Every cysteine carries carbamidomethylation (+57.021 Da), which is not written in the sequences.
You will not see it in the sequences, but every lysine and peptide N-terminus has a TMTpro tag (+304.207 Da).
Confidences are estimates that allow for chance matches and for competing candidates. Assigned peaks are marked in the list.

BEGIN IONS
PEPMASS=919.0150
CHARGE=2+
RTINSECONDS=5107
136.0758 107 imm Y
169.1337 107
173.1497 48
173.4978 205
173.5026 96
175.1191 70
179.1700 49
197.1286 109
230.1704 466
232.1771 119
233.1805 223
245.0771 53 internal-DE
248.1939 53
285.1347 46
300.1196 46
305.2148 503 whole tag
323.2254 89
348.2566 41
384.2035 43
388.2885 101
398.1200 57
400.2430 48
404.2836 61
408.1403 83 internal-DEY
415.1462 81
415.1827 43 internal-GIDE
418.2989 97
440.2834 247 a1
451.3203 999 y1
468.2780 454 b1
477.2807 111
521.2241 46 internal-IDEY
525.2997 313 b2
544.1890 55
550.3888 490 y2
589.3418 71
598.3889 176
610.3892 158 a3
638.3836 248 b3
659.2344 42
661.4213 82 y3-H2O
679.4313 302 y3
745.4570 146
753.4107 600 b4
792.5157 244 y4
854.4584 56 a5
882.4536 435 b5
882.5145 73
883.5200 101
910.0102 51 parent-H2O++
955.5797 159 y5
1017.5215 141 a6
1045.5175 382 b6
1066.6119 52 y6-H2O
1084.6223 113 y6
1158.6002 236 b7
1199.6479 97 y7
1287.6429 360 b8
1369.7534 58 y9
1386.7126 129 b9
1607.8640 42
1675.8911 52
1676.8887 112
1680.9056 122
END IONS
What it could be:
#1 YGIDEYLEVK (99%)
Modifications: only the fixed ones
Calculated monoisotopic mass: 1836.0166 Da
Bonds covered: 9 of 9
Source protein: Succinate-semialdehyde dehydrogenase, mitochondrial (Aldh5a1, P51650)
Location: 507-516
Order not fixed by the main ion series: none

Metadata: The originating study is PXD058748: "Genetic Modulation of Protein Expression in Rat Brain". Origin (species): Rattus norvegicus. Conditions of this sample: material: whole brain. Digestion was done with trypsin. Instrument: Orbitrap Fusion, HCD.